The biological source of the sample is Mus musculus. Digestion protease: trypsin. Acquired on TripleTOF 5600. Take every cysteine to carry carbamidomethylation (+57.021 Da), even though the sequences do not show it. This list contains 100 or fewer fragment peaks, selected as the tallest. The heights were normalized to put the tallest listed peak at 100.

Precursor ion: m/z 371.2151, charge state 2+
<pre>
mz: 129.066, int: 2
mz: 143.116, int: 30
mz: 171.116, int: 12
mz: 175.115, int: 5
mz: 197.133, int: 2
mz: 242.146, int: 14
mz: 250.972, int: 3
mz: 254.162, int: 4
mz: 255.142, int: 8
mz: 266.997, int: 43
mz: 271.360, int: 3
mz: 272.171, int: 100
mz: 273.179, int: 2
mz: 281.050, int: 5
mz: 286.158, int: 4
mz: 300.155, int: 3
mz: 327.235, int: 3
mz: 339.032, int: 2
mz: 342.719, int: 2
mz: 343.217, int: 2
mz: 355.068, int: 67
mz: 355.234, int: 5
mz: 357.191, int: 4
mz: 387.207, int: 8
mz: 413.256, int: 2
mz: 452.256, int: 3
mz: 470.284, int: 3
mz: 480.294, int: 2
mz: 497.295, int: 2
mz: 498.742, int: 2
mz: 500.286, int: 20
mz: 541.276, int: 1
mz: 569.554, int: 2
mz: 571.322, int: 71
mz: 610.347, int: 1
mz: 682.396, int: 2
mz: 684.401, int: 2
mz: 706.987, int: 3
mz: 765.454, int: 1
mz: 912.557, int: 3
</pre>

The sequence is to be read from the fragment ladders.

The neutral mass of the precursor (m/z 371.2151, 2+) is 740.416 Da.

y series, read from the C-terminus, beginning at water plus a proton (19.018):
y2 272.171: +253.153 = a gap consistent with P + R
y4 500.286: +228.115 = a gap consistent with D + L/I, or E + V
y5 571.322: +71.036 = A
y6 684.401: +113.079 = L/I
From the last y ion to the intact peptide (MH+): 57.02 = G

b ions in order from the N-terminus, measured from a proton (1.007):
b2 171.116: +170.109 = a gap consistent with A + V, or G + L/I
b3 242.146: +71.030 = A
b4 355.234: +113.088 = L/I
Step from the final b ion to the whole peptide (MH+ - H2O): 368.18 = a gap (residues unknown)

Between the cleavages of b 355.234 and y 272.171, by the precursor mass: 115.03 = D

Combined: GLALD<253.153>. These steps give only the mass of each gap. L = Leu or Ile.

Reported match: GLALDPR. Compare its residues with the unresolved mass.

PR accounts for the 253.153 gap (calc. 253.154).
The whole peptide comes to 740.418 Da, against 740.416 measured.

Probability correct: 99%
Explained peaks:
y2	272.171
y5	571.322
a2	143.116
y4	500.286
b3	242.146
b2	171.116
y2-NH3	255.142
b4	355.234
y2-H2O	254.162
internal-ALD	300.155
b5-H2O	452.256
y6	684.401